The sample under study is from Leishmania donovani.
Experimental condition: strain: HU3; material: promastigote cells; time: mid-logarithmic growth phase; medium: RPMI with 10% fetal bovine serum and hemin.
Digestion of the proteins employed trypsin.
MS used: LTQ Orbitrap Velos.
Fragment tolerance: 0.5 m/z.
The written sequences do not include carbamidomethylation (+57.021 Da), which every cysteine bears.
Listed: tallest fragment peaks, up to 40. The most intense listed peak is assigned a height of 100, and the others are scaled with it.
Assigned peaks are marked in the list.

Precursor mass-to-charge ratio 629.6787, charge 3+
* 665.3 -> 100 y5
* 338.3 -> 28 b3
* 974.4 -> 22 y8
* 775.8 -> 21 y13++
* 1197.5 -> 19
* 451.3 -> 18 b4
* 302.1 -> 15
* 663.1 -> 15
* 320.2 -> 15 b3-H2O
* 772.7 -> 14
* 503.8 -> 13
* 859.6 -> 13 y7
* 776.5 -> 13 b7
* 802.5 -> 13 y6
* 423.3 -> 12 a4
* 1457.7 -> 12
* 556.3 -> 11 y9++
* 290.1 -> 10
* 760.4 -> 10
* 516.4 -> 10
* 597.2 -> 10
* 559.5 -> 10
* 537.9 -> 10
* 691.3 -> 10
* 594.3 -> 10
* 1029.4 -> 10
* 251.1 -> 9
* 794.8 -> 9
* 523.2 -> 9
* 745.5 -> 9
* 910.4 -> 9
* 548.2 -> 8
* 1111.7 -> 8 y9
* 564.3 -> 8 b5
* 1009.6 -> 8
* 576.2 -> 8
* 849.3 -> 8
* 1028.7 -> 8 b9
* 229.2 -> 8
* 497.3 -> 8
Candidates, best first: {"LSHIIVLHDGHPYMVR": "99%"}
Modified residues: none; Formula: C86H135N25O21S; Monoisotopic mass: 1885.9985 Da; Precursor error: +8.3 ppm; Explained intensity: 52%; Backbone bonds with an ion: 8 of 15; Precursor neutral mass: 1886.014 Da